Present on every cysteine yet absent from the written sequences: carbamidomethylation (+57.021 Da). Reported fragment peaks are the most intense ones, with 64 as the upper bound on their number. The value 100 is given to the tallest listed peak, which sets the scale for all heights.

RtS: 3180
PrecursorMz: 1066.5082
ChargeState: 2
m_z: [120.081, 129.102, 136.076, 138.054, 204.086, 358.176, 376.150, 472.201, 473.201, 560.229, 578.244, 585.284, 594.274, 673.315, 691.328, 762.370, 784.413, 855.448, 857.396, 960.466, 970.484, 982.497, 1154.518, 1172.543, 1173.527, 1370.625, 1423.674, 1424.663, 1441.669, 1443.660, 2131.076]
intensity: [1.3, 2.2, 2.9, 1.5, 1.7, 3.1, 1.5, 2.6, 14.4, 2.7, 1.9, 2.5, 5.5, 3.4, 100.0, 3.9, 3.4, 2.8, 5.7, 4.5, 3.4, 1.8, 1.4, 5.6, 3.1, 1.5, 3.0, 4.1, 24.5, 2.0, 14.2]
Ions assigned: 594.274: y5, 691.328: y6, 762.370: y7, 960.466: y9, 472.201: b4, 585.284: b5, 784.413: b7, 855.448: b8, 970.484: b9, 1172.543: b11, 1370.625: b13, 1441.669: b14, 673.315: y6-H2O, 1154.518: b11-H2O, 1423.674: b14-H2O, 1424.663: b14-NH3, 358.176: internal PPY, 376.150: internal PYD, 473.201: internal PPYD, 560.229: internal PPYDS, 136.076: Imm-Y
Sequence: IDENLKAADSDPTAPPYDSL [0.90]
Formula: C92H142N22O36
Monoisotopic mass: 2130.9957 Da
Error: +2.9 ppm
Share of listed intensity explained: 85%
Bond coverage: 9 of 19
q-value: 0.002
Protein match: Cadherin-1 (Cdh1, P09803)
Residues: 813-832
Residues whose order the peaks leave open: I1-N4, K6-A7, S10-D11, P12-T13, P16-L20

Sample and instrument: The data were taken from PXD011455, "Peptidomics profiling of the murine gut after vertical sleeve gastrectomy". The specimen is from Mus musculus. Conditions of this sample: extract: 80% acetonitrile supernatant, HLB solid phase extraction, reduced and alkylated peptides. The peptides were analyzed without enzymatic digestion. Instrument = Q Exactive.